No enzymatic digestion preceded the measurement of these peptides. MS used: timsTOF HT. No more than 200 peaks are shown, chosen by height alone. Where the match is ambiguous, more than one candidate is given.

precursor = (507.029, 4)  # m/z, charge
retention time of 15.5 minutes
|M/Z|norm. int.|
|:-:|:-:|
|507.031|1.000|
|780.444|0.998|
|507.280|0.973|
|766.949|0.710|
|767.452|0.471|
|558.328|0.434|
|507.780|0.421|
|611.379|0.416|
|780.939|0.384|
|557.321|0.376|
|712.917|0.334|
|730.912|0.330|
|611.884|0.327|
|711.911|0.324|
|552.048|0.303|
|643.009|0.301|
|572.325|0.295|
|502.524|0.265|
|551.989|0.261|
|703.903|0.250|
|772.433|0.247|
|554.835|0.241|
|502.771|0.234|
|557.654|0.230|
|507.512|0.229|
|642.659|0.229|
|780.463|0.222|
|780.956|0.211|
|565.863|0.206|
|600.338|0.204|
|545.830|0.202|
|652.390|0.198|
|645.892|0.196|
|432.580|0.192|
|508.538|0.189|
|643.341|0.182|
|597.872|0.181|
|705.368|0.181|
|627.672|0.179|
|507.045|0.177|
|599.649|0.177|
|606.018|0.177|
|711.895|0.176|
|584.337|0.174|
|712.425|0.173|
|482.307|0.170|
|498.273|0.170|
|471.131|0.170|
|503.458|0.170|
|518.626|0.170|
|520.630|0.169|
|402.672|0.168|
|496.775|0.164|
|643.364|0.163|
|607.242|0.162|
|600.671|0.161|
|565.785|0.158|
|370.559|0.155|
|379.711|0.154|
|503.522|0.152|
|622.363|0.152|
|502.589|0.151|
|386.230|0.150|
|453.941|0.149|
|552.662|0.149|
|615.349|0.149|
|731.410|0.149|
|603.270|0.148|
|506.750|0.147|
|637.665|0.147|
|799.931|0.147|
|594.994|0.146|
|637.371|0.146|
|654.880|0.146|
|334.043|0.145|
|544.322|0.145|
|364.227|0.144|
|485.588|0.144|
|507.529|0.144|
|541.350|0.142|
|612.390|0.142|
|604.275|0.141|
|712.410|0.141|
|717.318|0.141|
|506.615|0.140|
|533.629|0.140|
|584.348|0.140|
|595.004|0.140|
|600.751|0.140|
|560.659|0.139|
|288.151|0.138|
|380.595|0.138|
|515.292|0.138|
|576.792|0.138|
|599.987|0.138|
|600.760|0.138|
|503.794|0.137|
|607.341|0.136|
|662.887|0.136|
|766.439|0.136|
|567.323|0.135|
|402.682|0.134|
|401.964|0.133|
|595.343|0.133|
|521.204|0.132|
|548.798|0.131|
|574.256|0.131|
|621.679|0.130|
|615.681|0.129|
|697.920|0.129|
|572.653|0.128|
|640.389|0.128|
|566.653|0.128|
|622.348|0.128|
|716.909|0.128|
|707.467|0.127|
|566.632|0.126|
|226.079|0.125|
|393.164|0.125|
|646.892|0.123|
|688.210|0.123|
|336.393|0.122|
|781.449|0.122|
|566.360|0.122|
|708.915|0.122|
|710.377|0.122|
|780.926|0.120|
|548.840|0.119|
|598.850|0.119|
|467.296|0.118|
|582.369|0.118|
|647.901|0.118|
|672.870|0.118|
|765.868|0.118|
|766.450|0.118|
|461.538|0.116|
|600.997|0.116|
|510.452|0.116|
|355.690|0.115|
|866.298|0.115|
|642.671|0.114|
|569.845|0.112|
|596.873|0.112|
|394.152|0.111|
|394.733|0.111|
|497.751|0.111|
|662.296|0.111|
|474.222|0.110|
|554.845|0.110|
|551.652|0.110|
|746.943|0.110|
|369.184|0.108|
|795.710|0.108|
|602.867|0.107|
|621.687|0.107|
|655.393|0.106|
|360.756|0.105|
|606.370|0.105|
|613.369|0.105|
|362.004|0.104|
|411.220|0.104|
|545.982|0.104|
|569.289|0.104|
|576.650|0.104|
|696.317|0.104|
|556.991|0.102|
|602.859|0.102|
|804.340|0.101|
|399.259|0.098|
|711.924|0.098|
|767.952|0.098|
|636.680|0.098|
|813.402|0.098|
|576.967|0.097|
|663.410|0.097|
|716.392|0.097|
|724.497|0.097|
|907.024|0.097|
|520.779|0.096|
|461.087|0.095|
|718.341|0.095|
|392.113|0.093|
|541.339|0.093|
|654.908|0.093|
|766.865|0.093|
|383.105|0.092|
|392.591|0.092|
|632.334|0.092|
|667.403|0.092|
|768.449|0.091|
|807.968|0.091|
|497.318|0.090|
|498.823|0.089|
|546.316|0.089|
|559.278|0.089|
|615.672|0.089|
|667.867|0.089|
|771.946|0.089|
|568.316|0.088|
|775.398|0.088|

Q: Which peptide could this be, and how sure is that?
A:
* VEVKRPRGVSLSNHHFY - 98%

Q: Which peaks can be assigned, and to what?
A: 603.270 y4; 717.318 y5; 804.340 y6; 402.672 y6 2+; 566.632 y14 3+; 599.649 y15 3+; 642.671 y16 3+; 554.835 b10 2+; 611.379 b11 2+; 654.880 b12 2+; 711.911 b13 2+; 780.444 b14 2+; 520.630 b14 3+; 615.349 b16 3+; 545.830 b10-H2O 2+; 602.859 b11-NH3 2+; 645.892 b12-H2O 2+; 502.524 p-H2O 4+; 502.771 p-NH3 4+; 599.987 y15 3+ iso1; 611.884 b11 2+ iso1; 612.390 b11 2+ iso2; 615.681 b16 3+ iso1; 712.410 b13 2+ iso1; 780.939 b14 2+ iso1

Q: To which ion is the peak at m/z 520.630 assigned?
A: The annotation at m/z 520.630 is b14 3+, which stands for the first 14 residues (VEVKRPRGVSLSNH), charge 3+.